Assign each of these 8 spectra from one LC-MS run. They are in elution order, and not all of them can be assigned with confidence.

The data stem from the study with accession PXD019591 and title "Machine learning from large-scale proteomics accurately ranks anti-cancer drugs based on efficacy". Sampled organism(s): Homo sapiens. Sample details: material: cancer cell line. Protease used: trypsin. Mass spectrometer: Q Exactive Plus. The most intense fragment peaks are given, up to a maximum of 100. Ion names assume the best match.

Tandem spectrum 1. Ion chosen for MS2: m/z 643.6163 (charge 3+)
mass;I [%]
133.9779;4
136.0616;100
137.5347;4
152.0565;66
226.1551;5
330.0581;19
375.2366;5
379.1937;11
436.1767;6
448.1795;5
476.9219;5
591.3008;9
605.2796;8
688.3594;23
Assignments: 375.2366 -> y3, 591.3008 -> y5, 688.3594 -> y6, 379.1937 -> y7-H3PO4^2, 436.1767 -> b8-NH3^2
Suggested sequence: ERESSANNSVS[Phospho]PSESLR, 60%; or ERESSANNS[Phospho]VSPSESLR, 15%; or ERESS[Phospho]ANNSVSPSESLR, 10%; or ERES[Phospho]SANNSVSPSESLR, 10%

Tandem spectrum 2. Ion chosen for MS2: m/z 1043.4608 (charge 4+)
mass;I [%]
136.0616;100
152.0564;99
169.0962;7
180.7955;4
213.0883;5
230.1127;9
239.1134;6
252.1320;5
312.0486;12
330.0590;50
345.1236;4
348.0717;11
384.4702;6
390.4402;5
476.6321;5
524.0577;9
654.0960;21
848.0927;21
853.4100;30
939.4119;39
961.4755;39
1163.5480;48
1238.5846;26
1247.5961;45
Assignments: 961.4755 -> y9, 1163.5480 -> y11, 230.1127 -> b2, 853.4100 -> y17-H3PO4^2, 1247.5961 -> y25-H3PO4^2, 213.0883 -> b2-NH3
Suggested sequence: TQS[Phospho]EESRPQSLQQPATSTTETPAS[Phospho]PAHTTPQTQSTSGR, 10%; or TQSEESRPQS[Phospho]LQQPATSTTETPAS[Phospho]PAHTTPQTQSTSGR, 10%; or TQSEES[Phospho]RPQSLQQPATSTTETPAS[Phospho]PAHTTPQTQSTSGR, 5%; or TQSEESRPQSLQQPATSTTET[Phospho]PAS[Phospho]PAHTTPQTQSTSGR, 5%

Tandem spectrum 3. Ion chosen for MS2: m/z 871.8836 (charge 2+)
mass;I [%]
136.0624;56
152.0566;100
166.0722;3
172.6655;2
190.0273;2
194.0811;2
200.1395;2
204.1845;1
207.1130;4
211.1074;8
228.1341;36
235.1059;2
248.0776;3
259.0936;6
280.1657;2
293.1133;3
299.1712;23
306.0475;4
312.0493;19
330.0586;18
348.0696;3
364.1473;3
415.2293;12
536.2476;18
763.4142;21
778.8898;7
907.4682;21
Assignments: 415.2293 -> y4, 228.1341 -> b2, 299.1712 -> b3, 211.1074 -> b2-NH3, 200.1395 -> a2, 364.1473 -> internal AYE
Suggested sequence: VQAYEEPSVASS[Phospho]PNGK, 40%; or VQAYEEPSVAS[Phospho]SPNGK, 10%

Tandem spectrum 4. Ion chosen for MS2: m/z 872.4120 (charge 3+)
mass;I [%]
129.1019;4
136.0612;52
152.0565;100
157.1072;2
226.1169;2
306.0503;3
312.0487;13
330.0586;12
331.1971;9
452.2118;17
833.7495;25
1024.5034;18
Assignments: 331.1971 -> y3, 1024.5034 -> b9, 129.1019 -> y1-H2O
Suggested sequence: RPEPSTLENITDDKYATVSS[Phospho]PSK, 25%; or RPEPSTLENITDDKY[Phospho]ATVSSPSK, 15%; or RPEPSTLENITDDKYATVS[Phospho]SPSK, 10%; or RPEPSTLENIT[Phospho]DDKYATVSSPSK, 5%

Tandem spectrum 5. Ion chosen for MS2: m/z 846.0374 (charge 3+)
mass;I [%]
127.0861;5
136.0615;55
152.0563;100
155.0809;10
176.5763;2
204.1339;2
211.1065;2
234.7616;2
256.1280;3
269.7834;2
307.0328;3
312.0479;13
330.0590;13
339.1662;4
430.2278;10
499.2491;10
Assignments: 204.1339 -> y2, 430.2278 -> y4, 155.0809 -> b2, 256.1280 -> b3, 499.2491 -> y5-H3PO4, 339.1662 -> b4-H2O, 127.0861 -> a2
Suggested sequence: GPTTGEGALDLSDVHS[Phospho]PPKS[Phospho]PEGK, 40%; or GPTT[Phospho]GEGALDLSDVHSPPKS[Phospho]PEGK, 5%; or GPTTGEGALDLS[Phospho]DVHSPPKS[Phospho]PEGK, 5%

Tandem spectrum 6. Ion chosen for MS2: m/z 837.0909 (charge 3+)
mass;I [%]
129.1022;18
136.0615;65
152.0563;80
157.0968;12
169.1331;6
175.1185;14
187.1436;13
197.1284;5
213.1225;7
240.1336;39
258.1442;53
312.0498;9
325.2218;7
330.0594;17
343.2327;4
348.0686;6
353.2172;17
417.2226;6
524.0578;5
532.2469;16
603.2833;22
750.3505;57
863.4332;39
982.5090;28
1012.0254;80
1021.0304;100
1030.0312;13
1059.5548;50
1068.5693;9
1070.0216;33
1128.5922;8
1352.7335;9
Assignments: 175.1185 -> y1, 532.2469 -> y5, 603.2833 -> y6, 750.3505 -> y7, 863.4332 -> y8, 1059.5548 -> y10, 1070.0216 -> y19^2, 157.0968 -> b2, 258.1442 -> b3, 1021.0304 -> y19-H3PO4^2, 240.1336 -> b3-H2O, 353.2172 -> b4-H2O, 1352.7335 -> b13-H3PO4, 129.1022 -> a2, 169.1331 -> internal PV-CO, 197.1284 -> internal PV, 417.2226 -> internal PYR
Suggested sequence: GVTIPYRPKPSSS[Phospho]PVIFAGGQDR, 65%; or GVTIPYRPKPS[Phospho]SSPVIFAGGQDR, 10%; or GVTIPYRPKPSS[Phospho]SPVIFAGGQDR, 10%

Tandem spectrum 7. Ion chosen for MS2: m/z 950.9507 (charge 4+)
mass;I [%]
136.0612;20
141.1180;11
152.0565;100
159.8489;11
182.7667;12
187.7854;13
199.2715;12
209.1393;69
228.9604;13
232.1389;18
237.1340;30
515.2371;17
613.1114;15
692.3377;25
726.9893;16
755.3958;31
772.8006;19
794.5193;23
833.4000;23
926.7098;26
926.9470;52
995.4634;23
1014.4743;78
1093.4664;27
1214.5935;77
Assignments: 232.1389 -> y2, 755.3958 -> y6, 1014.4743 -> y9, 1214.5935 -> y11, 237.1340 -> b2, 209.1393 -> a2
Suggested sequence: HVGDLGNVTADKDGVADVS[Phospho]IEDSVISLSGDHC[Carbamidomethyl]IIGR, 25%; or HVGDLGNVTADKDGVADVSIEDS[Phospho]VISLSGDHC[Carbamidomethyl]IIGR, 20%; or HVGDLGNVT[Phospho]ADKDGVADVSIEDSVISLSGDHC[Carbamidomethyl]IIGR, 15%

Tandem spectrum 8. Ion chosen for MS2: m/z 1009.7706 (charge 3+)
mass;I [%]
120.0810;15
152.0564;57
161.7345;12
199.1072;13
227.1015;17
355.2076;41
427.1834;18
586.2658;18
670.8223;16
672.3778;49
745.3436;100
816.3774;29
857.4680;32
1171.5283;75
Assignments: 745.3436 -> y7, 816.3774 -> y8, 1171.5283 -> y11, 586.2658 -> y11^2, 199.1072 -> internal PE-CO, 227.1015 -> internal PE, 427.1834 -> internal EEAP, 120.0810 -> imm. F
Suggested sequence: IS[Phospho]IFDNLDVVSEDEEAPEEAPENGSNK, 35%; or ISIFDNLDVVS[Phospho]EDEEAPEEAPENGSNK, 25%